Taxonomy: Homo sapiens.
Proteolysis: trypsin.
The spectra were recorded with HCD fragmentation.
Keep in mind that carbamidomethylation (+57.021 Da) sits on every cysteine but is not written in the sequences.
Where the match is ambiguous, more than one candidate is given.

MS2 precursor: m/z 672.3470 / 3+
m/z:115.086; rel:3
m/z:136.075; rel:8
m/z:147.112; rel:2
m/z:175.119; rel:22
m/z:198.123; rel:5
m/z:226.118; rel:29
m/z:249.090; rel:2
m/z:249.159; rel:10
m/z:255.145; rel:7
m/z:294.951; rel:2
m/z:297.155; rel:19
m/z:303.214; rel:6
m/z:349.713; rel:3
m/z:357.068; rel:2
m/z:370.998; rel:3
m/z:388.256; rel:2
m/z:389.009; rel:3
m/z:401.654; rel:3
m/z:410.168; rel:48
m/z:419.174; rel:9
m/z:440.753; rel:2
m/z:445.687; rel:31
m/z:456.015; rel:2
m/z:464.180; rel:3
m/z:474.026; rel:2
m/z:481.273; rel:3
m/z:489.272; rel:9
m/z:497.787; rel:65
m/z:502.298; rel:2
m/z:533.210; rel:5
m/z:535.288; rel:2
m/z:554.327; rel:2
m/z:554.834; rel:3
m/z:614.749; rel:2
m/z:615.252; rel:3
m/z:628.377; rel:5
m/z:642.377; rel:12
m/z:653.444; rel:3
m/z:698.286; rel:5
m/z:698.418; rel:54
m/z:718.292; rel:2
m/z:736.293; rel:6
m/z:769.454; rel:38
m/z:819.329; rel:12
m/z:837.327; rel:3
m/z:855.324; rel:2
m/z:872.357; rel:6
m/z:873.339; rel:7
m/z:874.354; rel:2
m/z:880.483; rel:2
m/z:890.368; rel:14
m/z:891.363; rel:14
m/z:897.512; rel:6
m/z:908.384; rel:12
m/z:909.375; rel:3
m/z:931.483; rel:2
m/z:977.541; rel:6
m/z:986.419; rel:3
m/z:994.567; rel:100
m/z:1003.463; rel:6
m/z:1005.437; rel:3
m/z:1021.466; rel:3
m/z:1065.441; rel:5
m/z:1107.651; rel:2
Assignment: TM(+15.99)NTSGQTALPQAPVNGLAK
Conf.: secure, 99%
Monoisotopic mass: 2014.0153 Da; Matched intensity: 60%; Backbone bonds with an ion: 11 of 19; Observed mass: 2014.019 Da
Fragment ions:
m/z:115.086; rel:3; label:unassigned
m/z:136.075; rel:8; label:unassigned
m/z:147.112; rel:2; label:y1
m/z:175.119; rel:22; label:unassigned
m/z:198.123; rel:5; label:PQ-CO internal
m/z:226.118; rel:29; label:PQ internal
m/z:249.090; rel:2; label:b2
m/z:249.159; rel:10; label:unassigned
m/z:255.145; rel:7; label:unassigned
m/z:294.951; rel:2; label:unassigned
m/z:297.155; rel:19; label:PQA internal
m/z:303.214; rel:6; label:unassigned
m/z:349.713; rel:3; label:y7²⁺
m/z:357.068; rel:2; label:unassigned
m/z:370.998; rel:3; label:unassigned
m/z:388.256; rel:2; label:y4
m/z:389.009; rel:3; label:unassigned
m/z:401.654; rel:3; label:unassigned
m/z:410.168; rel:48; label:unassigned
m/z:419.174; rel:9; label:unassigned
m/z:440.753; rel:2; label:unassigned
m/z:445.687; rel:31; label:unassigned
m/z:456.015; rel:2; label:unassigned
m/z:464.180; rel:3; label:b4
m/z:474.026; rel:2; label:unassigned
m/z:481.273; rel:3; label:PVNGL internal
m/z:489.272; rel:9; label:y10-NH3²⁺
m/z:497.787; rel:65; label:y10²⁺
m/z:502.298; rel:2; label:y5
m/z:533.210; rel:5; label:unassigned
m/z:535.288; rel:2; label:unassigned
m/z:554.327; rel:2; label:y11²⁺
m/z:554.834; rel:3; label:unassigned
m/z:614.749; rel:2; label:unassigned
m/z:615.252; rel:3; label:unassigned
m/z:628.377; rel:5; label:unassigned
m/z:642.377; rel:12; label:unassigned
m/z:653.444; rel:3; label:unassigned
m/z:698.286; rel:5; label:unassigned
m/z:698.418; rel:54; label:y7
m/z:718.292; rel:2; label:unassigned
m/z:736.293; rel:6; label:b7
m/z:769.454; rel:38; label:y8
m/z:819.329; rel:12; label:b8-H2O
m/z:837.327; rel:3; label:unassigned
m/z:855.324; rel:2; label:unassigned
m/z:872.357; rel:6; label:unassigned
m/z:873.339; rel:7; label:unassigned
m/z:874.354; rel:2; label:unassigned
m/z:880.483; rel:2; label:y9-NH3
m/z:890.368; rel:14; label:b9-H2O
m/z:891.363; rel:14; label:unassigned
m/z:897.512; rel:6; label:y9
m/z:908.384; rel:12; label:b9
m/z:909.375; rel:3; label:unassigned
m/z:931.483; rel:2; label:unassigned
m/z:977.541; rel:6; label:y10-NH3
m/z:986.419; rel:3; label:unassigned
m/z:994.567; rel:100; label:y10
m/z:1003.463; rel:6; label:unassigned
m/z:1005.437; rel:3; label:unassigned
m/z:1021.466; rel:3; label:b10
m/z:1065.441; rel:5; label:unassigned
m/z:1107.651; rel:2; label:y11